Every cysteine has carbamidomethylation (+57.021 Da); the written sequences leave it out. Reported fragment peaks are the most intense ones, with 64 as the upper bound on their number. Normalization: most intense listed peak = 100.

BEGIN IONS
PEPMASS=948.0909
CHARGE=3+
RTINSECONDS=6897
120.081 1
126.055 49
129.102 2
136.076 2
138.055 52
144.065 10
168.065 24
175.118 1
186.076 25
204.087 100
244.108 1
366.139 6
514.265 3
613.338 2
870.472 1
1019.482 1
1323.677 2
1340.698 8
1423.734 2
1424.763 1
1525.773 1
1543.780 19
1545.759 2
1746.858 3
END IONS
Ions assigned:
| m/z | ion |
|---|---|
| 204.087 | ox HexNAc |
| 138.055 | ox HexNAc fragment |
| 186.076 | ox HexNAc-H2O |
| 168.065 | ox HexNAc-2H2O |
| 1543.780 | Y1 |
| 144.065 | ox HexNAc fragment |
| 1340.698 | Y0 |
| 366.139 | ox HexHexNAc |
| 1746.858 | Y2 |
| 514.265 | y4 |
| 136.076 | immonium Y |
| 129.102 | y1-H2O |
| 613.338 | y5 |
| 870.472 | y8 |
| 244.108 | b2 |
| 120.081 | immonium F |
Candidate: GWLN(HexNAc5Hex3)GSLVGFYK (0.90)
Modified residues: an N-glycan of composition HexNAc5Hex3 on N4; Chemical formula: C123H188N20O56; Monoisotopic mass: 2841.2478 Da; Precursor mass error: +1.1 ppm; Share of listed intensity explained: 81%; Bond coverage: 4 of 11; Taxon: Mus musculus; Residues the ladder does not order: G1-W2, L3-N4, G5-L7, G9-K12

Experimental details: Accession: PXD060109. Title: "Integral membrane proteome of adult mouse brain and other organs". The sample is from Mus musculus. Conditions of this sample: genotype: wild type; material: intestine; extract: integral membrane fraction (carbonate-extracted); time: adult. Proteolysis: trypsin.